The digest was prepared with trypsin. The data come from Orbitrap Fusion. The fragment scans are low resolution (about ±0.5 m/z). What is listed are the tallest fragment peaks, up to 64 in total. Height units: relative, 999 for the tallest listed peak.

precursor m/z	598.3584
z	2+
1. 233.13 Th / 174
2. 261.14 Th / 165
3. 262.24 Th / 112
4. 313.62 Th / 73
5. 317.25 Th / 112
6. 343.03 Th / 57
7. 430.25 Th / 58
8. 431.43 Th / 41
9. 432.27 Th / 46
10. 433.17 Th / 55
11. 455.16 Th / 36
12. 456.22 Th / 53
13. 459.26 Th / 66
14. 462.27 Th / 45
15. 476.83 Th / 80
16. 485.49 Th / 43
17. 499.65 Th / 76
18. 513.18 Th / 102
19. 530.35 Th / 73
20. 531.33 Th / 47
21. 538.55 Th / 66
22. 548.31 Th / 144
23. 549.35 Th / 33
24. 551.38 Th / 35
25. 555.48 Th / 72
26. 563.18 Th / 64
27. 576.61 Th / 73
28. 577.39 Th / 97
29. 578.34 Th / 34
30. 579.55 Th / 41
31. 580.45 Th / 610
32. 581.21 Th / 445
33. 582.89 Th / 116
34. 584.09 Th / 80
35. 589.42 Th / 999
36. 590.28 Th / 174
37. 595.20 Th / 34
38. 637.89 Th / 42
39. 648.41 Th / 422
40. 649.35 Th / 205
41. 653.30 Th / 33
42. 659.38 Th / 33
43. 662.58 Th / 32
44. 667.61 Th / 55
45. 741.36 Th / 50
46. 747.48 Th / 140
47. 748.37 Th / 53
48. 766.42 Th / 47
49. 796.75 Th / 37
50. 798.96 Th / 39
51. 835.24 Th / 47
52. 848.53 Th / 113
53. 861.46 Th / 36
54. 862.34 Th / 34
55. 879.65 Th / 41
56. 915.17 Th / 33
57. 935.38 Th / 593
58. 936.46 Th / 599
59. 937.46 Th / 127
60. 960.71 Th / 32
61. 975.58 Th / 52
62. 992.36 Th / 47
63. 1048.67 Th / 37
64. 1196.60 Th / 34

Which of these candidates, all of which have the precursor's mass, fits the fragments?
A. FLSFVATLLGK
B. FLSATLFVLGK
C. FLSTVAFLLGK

Select C (FLSTVAFLLGK). b and y ions that find a matching peak: 10 for A, 8 for B and 13 for C.

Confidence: 0.99
Peak identities: 317.25 = y3, 430.25 = y4, 577.39 = y5, 648.41 = y6, 747.48 = y7, 848.53 = y8, 935.38 = y9, 1048.67 = y10, 261.14 = b2, 548.31 = b5, 766.42 = b7, 879.65 = b8, 530.35 = b5-H2O, 861.46 = b8-H2O, 233.13 = a2, 589.42 = prec-H2O++, 549.35 = b5 M+1, 578.34 = y5 M+1, 649.35 = y6 M+1